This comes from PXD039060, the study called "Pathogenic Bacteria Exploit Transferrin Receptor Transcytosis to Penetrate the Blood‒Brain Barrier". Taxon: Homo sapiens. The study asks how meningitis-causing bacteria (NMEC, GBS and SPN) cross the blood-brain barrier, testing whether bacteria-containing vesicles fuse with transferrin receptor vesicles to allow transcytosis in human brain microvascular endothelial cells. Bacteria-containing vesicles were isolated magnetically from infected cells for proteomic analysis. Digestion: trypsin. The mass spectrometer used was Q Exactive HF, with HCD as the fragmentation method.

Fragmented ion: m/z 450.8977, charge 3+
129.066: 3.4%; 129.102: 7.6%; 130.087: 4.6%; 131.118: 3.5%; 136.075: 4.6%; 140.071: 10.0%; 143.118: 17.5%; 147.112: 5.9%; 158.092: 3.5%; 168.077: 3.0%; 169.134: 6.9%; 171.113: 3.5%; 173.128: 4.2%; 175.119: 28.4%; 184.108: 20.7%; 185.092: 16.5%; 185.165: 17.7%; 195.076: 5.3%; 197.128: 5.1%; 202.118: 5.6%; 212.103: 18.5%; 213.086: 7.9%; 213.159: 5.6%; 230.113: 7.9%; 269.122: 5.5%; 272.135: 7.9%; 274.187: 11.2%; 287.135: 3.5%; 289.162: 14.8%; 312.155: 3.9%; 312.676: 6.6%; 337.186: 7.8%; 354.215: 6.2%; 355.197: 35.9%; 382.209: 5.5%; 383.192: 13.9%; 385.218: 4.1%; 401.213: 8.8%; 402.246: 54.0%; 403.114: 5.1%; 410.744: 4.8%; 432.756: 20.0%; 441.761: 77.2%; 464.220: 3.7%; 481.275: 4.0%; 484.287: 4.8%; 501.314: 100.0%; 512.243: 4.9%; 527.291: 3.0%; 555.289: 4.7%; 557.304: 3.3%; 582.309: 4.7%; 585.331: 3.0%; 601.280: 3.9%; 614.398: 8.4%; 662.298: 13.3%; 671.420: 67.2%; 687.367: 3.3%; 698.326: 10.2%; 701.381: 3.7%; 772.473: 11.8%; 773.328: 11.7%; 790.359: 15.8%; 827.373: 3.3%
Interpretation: IVDPVEPHGEMK, probability 80% / something else, probability 20%
Measured neutral mass: 1349.671 Da
Peak annotations:
129.066: 3.4% none; 129.102: 7.6% y1-H2O; 130.087: 4.6% y1-NH3; 131.118: 3.5% none; 136.075: 4.6% none; 140.071: 10.0% none; 143.118: 17.5% none; 147.112: 5.9% y1; 158.092: 3.5% none; 168.077: 3.0% none; 169.134: 6.9% none; 171.113: 3.5% none; 173.128: 4.2% none; 175.119: 28.4% none; 184.108: 20.7% none; 185.092: 16.5% none; 185.165: 17.7% a2; 195.076: 5.3% none; 197.128: 5.1% none; 202.118: 5.6% none; 212.103: 18.5% none; 213.086: 7.9% none; 213.159: 5.6% b2; 230.113: 7.9% none; 269.122: 5.5% none; 272.135: 7.9% none; 274.187: 11.2% none; 287.135: 3.5% none; 289.162: 14.8% none; 312.155: 3.9% none; 312.676: 6.6% none; 337.186: 7.8% none; 354.215: 6.2% none; 355.197: 35.9% none; 382.209: 5.5% none; 383.192: 13.9% none; 385.218: 4.1% none; 401.213: 8.8% none; 402.246: 54.0% none; 403.114: 5.1% none; 410.744: 4.8% none; 432.756: 20.0% none; 441.761: 77.2% none; 464.220: 3.7% y4; 481.275: 4.0% none; 484.287: 4.8% none; 501.314: 100.0% none; 512.243: 4.9% y9++; 527.291: 3.0% none; 555.289: 4.7% none; 557.304: 3.3% none; 582.309: 4.7% none; 585.331: 3.0% none; 601.280: 3.9% y5; 614.398: 8.4% none; 662.298: 13.3% none; 671.420: 67.2% none; 687.367: 3.3% none; 698.326: 10.2% y6; 701.381: 3.7% none; 772.473: 11.8% none; 773.328: 11.7% none; 790.359: 15.8% none; 827.373: 3.3% y7